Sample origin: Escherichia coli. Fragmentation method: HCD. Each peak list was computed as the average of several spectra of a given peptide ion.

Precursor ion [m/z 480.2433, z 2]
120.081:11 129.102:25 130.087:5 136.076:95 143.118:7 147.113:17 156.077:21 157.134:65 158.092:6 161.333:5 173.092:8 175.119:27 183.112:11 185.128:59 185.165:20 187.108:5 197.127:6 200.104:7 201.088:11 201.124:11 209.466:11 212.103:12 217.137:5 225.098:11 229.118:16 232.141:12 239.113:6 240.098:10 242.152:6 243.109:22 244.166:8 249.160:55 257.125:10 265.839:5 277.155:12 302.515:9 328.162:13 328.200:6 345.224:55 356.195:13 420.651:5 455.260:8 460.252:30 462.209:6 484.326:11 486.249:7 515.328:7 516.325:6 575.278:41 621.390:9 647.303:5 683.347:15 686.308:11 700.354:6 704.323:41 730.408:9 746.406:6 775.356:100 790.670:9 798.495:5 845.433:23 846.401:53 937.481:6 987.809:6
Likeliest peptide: LAAEDDLGR
Match probability: 0.99
Other candidates: none found
Modified residues: none; Theoretical neutral mass: 958.4720 Da; Matched intensity: 48%; Bonds covered: 8 of 8; Residues the ladder does not order: none
Assignments:
775.356	y7
157.134	a2
185.128	b2
345.224	y3
846.401	y8
704.323	y6
575.278	y5
460.252	y4
175.119	y1
229.118	int(DL)
232.141	y2
201.124	int(DL-CO)
201.088	int(AE)
686.308	y6-H2O
173.092	int(AE-CO)
328.200	y3-NH3
158.092	y1-NH3